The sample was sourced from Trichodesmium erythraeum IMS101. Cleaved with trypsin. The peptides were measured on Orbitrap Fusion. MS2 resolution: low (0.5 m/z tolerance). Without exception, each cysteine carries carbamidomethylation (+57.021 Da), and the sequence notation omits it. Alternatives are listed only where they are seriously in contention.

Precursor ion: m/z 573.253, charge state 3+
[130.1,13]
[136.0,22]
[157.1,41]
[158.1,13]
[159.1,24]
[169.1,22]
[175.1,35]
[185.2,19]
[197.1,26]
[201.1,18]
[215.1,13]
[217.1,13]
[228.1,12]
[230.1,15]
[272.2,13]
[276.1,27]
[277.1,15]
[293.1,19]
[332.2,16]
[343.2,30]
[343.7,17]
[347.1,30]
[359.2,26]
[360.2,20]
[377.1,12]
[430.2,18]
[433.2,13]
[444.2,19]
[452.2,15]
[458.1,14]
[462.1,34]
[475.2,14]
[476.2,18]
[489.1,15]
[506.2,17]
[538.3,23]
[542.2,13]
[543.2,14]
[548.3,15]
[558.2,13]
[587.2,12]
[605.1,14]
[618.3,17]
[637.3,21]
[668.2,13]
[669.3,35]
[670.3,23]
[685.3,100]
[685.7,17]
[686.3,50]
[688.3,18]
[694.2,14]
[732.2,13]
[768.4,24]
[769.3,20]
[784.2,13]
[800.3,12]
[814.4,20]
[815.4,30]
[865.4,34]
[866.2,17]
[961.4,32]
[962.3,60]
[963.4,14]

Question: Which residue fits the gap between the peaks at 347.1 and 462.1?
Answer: Observed difference: 115.0. Matching residue: aspartate (D). Residue mass: 115.0.

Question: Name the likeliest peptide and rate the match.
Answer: DACDIFMPVYEETK
Confidence in the match: 99%

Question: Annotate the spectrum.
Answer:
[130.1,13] ?
[136.0,22] immonium Y
[157.1,41] ?
[158.1,13] ?
[159.1,24] a2
[169.1,22] ?
[175.1,35] ?
[185.2,19] ?
[197.1,26] ?
[201.1,18] ?
[215.1,13] ?
[217.1,13] ?
[228.1,12] ?
[230.1,15] y2-H2O
[272.2,13] ?
[276.1,27] ?
[277.1,15] ?
[293.1,19] ?
[332.2,16] ?
[343.2,30] ?
[343.7,17] ?
[347.1,30] b3
[359.2,26] y3-H2O
[360.2,20] ?
[377.1,12] y3
[430.2,18] ?
[433.2,13] y7++
[444.2,19] ?
[452.2,15] ?
[458.1,14] ?
[462.1,34] b4
[475.2,14] ?
[476.2,18] b8++
[489.1,15] y4-NH3
[506.2,17] y4
[538.3,23] ?
[542.2,13] ?
[543.2,14] ?
[548.3,15] ?
[558.2,13] ?
[587.2,12] ?
[605.1,14] ?
[618.3,17] ?
[637.3,21] ?
[668.2,13] ?
[669.3,35] y5
[670.3,23] ?
[685.3,100] ?
[685.7,17] ?
[686.3,50] ?
[688.3,18] ?
[694.2,14] ?
[732.2,13] ?
[768.4,24] y6
[769.3,20] ?
[784.2,13] ?
[800.3,12] ?
[814.4,20] ?
[815.4,30] ?
[865.4,34] y7
[866.2,17] y7 iso1
[961.4,32] ?
[962.3,60] ?
[963.4,14] ?